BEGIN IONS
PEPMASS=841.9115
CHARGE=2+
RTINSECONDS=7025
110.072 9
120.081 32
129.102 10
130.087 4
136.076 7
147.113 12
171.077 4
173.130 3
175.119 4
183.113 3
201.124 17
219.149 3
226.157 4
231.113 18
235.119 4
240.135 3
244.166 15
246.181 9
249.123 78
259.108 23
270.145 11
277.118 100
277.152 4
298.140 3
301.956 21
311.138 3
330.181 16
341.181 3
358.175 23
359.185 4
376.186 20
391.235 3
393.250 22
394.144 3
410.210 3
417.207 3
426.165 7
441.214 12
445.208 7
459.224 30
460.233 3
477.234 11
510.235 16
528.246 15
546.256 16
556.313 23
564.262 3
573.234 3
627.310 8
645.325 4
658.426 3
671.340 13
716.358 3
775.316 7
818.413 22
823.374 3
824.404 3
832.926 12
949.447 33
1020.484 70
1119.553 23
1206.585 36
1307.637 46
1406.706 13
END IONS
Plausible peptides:
1. EFVTSVAMFDYFVK: near certain, 99%
Modified residues: none
Elemental formula: C81H115N15O22S
Calculated mass: 1681.8062 Da
Precursor error: +1.3 ppm
Intensity explained: 77%
Cleavages seen: 12 of 13
Observed mass: 1681.808 Da
Residues the ladder does not order: E1-F2
Peak annotations: b2+ = 277.118; a2+ = 249.123; y8+ = 1020.484; y11+ = 1307.637; y10+ = 1206.585; y7+ = 949.447; imm F = 120.081; b4-H2O+ = 459.224; y9+ = 1119.553; b2-H2O+ = 259.108; b3-H2O+ = 358.175; y4+ = 556.313; y3+ = 393.250; y6+ = 818.413; b3+ = 376.186; internal-VT = 201.124; b5-H2O+ = 546.256; y5+ = 671.340; y12+ = 1406.706; y1+ = 147.113; b4+ = 477.234; y1-H2O+ = 129.102; y2+ = 246.181; imm Y = 136.076; internal-FDY = 426.165; y1-NH3+ = 130.087; b6-H2O+ = 645.325; internal-VT-CO = 173.130; internal-YF = 311.138; b5+ = 564.262; b7-H2O+ = 716.358; internal-MFD = 394.144; internal-YFV = 410.210; internal-VT-H2O = 183.113; internal-FDYF = 573.234

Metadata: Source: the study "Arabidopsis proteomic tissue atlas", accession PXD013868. The sample analysed here came from Arabidopsis thaliana. Sample details: strain: Columbia-0; genotype: wild type. Proteolysis: trypsin. Instrument: Q Exactive HF (fragmentation by HCD).